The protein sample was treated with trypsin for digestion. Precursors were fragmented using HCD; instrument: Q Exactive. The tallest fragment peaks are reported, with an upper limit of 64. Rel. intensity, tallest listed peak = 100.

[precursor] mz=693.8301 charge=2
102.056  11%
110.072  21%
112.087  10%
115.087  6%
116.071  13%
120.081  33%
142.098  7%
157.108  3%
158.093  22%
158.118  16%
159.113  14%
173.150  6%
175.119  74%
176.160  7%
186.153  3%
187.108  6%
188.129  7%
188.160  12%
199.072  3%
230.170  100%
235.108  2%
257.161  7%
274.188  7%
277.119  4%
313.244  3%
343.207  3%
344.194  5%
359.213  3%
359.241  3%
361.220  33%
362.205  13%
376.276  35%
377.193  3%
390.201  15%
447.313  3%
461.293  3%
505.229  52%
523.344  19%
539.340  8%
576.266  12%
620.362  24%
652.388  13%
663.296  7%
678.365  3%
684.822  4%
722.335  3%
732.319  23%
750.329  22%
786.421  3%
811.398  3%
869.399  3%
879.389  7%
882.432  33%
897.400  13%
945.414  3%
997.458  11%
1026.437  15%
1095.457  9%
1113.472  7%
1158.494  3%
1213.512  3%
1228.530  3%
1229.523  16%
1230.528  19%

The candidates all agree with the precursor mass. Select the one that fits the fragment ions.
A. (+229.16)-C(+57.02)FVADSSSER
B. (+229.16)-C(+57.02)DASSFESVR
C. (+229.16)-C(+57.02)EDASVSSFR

(+229.16)-C(+57.02)DASSFESVR, option B.

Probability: 0.99
Ions assigned:
- 175.119: y1+
- 274.188: y2+
- 361.220: y3+
- 811.398: y7+
- 882.432: y8+
- 997.458: y9+
- 390.201: b1+
- 505.229: b2+
- 576.266: b3+
- 663.296: b4+
- 750.329: b5+
- 897.400: b6+
- 1026.437: b7+
- 1113.472: b8+
- 157.108: y1-H2O+
- 158.093: y1-NH3+
- 257.161: y2-NH3+
- 343.207: y3-H2O+
- 344.194: y3-NH3+
- 732.319: b5-H2O+
- 879.389: b6-H2O+
- 1095.457: b8-H2O+
- 362.205: a1+
- 722.335: a5+
- 869.399: a6+
- 684.822: p-H2O++
- 159.113: int. SV-CO
- 187.108: int. SV
- 235.108: int. SF
- 277.119: int. FE
- 102.056: immonium E
- 112.087: immonium R-NH3
- 120.081: immonium F
- 230.170: cleaved tag